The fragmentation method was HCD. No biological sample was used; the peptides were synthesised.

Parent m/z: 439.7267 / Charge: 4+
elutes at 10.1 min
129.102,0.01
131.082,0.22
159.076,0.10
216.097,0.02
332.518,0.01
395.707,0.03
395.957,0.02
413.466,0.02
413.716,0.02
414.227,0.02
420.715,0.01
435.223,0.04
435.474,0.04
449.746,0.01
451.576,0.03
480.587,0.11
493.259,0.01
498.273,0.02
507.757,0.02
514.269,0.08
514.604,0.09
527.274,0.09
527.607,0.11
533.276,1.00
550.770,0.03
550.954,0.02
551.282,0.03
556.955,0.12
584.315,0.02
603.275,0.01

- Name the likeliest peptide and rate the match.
  SAGTSSRNPASRPPASGR
Confidence in the match: secure, 99%
Close rivals: nothing close

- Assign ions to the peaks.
  y16^3 = 533.28; a2 = 131.08; y17^3 = 556.96; y14^3 = 480.59; b2 = 159.08; y15^3 isotope = 514.60; y15^3 = 514.27; parent-17^4 = 435.47; parent-18^4 = 435.22; y13^3 = 451.58; y6 = 584.32; y8^2 = 414.23; y10^2 = 498.27; b3 = 216.10; y9^2 = 449.75; y10^3 = 332.52